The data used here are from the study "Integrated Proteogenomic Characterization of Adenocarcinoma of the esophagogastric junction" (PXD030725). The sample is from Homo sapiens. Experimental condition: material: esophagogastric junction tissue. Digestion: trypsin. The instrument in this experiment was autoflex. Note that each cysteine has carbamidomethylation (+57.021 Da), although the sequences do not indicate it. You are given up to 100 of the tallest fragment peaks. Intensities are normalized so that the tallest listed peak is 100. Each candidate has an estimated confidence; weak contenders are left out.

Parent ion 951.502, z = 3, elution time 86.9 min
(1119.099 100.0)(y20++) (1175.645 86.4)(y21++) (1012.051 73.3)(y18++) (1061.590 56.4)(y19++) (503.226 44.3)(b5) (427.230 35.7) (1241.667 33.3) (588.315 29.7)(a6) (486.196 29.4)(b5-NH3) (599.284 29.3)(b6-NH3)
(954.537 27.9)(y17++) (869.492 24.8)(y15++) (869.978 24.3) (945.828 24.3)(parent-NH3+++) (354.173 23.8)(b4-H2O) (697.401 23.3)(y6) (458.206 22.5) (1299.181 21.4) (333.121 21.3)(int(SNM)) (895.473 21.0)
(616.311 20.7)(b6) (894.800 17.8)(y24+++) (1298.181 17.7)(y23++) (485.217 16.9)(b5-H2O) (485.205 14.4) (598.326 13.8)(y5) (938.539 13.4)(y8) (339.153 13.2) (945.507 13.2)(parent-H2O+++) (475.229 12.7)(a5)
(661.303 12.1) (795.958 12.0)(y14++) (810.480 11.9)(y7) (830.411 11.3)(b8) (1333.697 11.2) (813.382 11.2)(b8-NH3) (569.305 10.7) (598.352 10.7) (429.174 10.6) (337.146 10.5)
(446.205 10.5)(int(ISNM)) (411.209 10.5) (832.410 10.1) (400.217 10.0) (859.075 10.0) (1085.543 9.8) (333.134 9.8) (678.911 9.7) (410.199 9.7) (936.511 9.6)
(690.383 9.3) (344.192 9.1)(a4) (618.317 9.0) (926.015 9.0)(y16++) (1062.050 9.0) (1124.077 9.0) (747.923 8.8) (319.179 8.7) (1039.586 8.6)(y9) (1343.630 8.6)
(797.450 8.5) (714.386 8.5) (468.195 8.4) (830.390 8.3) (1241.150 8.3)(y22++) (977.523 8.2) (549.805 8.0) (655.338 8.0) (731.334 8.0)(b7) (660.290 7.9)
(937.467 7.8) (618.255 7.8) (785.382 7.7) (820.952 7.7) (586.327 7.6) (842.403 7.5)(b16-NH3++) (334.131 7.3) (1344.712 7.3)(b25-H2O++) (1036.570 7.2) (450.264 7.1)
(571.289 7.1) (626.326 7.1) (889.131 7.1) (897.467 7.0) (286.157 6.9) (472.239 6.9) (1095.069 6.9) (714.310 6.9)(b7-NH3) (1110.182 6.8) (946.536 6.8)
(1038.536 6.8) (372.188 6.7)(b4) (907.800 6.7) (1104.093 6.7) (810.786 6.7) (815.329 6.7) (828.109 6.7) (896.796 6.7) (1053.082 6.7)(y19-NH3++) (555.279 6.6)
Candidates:
* GISNMLDVN(+0.98)GLFTLSHITQLVLSHNK, probability 98%
Modified residues: deamidation on N9
Formula: C126H206N34O39S
Calculated mass: 2851.4902 Da
Matched intensity: 57%
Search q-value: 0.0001
Protein: Ras suppressor protein 1 (RSU1, Q15404)
Residues: 26-51
Precursor neutral mass: 2851.484 Da
Residues whose order the peaks leave open: G1-I2, T13-I17, L22-K26